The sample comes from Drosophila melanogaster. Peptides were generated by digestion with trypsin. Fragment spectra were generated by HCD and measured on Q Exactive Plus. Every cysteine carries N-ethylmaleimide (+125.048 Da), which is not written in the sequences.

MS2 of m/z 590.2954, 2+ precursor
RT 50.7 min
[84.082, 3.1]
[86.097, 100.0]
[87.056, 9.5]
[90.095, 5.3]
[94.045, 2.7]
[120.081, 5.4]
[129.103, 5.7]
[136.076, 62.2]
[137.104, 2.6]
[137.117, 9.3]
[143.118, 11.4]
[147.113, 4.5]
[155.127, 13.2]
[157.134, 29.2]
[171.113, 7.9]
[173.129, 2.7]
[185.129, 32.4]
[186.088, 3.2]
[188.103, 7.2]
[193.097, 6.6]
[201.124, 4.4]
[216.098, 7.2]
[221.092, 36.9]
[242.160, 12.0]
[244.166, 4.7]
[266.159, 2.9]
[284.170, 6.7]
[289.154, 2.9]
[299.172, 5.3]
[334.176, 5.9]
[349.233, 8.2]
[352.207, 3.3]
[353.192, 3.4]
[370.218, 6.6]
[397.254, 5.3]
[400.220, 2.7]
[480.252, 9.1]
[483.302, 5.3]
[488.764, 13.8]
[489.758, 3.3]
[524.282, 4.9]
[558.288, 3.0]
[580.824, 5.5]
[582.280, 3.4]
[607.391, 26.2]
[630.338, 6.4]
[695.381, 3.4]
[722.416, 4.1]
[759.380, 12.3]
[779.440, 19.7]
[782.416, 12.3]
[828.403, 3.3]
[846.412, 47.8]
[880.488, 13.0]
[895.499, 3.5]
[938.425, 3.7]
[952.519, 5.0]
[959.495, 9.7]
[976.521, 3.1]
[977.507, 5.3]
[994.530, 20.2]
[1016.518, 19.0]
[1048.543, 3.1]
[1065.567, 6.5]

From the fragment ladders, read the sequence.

Since the precursor at m/z 590.2954 has charge 2+, its neutral mass is 1178.576 Da.

y ladder (C-terminus first), start = water + proton (19.018):
y1 155.127: +136.109 = K(+8.01)
y2 242.160: +87.033 = S
y3 370.218: +128.058 = Q
y4 483.302: +113.084 = L/I
y5 630.338: +147.036 = M(+15.99)
y6 759.380: +129.042 = E
y7 846.412: +87.032 = S
y8 959.495: +113.083 = L/I
y9 1016.518: +57.023 = G
Last y ion to MH+: 163.07 = Y

The b ladder begins at 1.007 (a proton) and is read from the N-terminus:
b2 221.092: +220.085 = possibly G + Y (order not shown)
b3 334.176: +113.084 = L/I
b 938.425: +604.249 = an open gap
Gap from the last b ion to MH+ - H2O: 223.15 = an open gap

We match the spectrum to YGLSEM(+15.99)IQSK(+8.01), calculated mass 1178.573 Da. These steps cannot tell L from I.

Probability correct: 99%
Interpreted peaks:
imm L/I: 86.097
imm Y: 136.076
y1-18: 137.117
int. GL-28: 143.118
y1: 155.127
int. GL: 171.113
int. LS-28: 173.129
int. QS-28: 188.103
a2: 193.097
int. LS: 201.124
int. QS: 216.098
b2: 221.092
y2: 242.160
b3: 334.176
y3-18: 352.207
y3-17: 353.192
y3: 370.218
y8^2: 480.252
y4: 483.302
y5: 630.338
y6-64: 695.381
y6: 759.380
y7-64: 782.416
y7-18: 828.403
y7: 846.412
y8-64: 895.499
b8: 938.425
y9-64: 952.519
y8: 959.495
y9: 1016.518